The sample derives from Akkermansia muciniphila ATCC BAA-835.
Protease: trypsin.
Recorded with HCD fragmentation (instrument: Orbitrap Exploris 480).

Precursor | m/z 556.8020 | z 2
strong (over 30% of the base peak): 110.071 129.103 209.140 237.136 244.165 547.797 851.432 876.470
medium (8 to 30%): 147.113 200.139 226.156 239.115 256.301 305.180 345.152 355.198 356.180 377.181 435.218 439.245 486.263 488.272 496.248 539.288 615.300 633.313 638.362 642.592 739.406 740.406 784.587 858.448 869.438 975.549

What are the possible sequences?
HVHTHKEPK [99%]

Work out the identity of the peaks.
244.165 is y_2, 876.470 is y_7, 209.140 is a_2, 237.136 is b_2, 851.432 is b_7-H2O, 110.071 is Imm-H, 547.797 is prec-H2O 2+, 129.103 is y_1-H2O, 869.438 is b_7, 356.180 is b_3-H2O, 740.406 is b_6, 739.406 is y_6, 355.198 is y_3-H2O, 226.156 is y_2-H2O, 435.218 is b_7 2+, 488.272 is y_8 2+, 147.113 is y_1, 975.549 is y_8, 496.248 is internal-THKE, 858.448 is y_7-H2O, 638.362 is y_5, 239.115 is internal-HT

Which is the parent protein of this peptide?
DUF4332 domain-containing protein (Amuc_0292, B2UMS8), residues 136 to 144.